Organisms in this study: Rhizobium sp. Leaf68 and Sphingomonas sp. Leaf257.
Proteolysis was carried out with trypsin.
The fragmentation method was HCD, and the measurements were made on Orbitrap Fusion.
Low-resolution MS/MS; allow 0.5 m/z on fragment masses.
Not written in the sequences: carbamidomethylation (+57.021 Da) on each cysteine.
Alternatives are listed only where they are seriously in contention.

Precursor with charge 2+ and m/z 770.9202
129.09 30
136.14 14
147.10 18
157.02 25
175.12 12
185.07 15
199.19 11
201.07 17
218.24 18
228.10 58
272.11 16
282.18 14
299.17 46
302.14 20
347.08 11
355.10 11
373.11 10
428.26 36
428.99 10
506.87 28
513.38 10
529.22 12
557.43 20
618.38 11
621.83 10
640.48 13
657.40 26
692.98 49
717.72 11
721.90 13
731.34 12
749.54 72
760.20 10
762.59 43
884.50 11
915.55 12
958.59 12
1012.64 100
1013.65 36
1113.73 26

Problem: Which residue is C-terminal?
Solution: Lysine, written K.

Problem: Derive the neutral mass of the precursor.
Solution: Computed: 1539.826 Da. Method: (m/z − 1.00728) × 2.

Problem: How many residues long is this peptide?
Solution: 14 residues.

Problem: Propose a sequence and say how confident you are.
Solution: (+43.01)-LAAETPALLRDEAK [0.90]

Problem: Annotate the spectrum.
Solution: y9 (1012.64), b2 (228.10), y13++ (692.98), b3 (299.17), y9 iso1 (1013.65), b4 (428.26), a1 or y1-H2O (129.09), y9++ (506.87), y12++ (657.40), y10 (1113.73), b1 (157.02), y10++ (557.43), y1 (147.10), y2 (218.24), y2-NH3 (201.07), y6 (731.34), y8 (915.55), b5 (529.22), y3 (347.08), y5 (618.38), y11++ (621.83)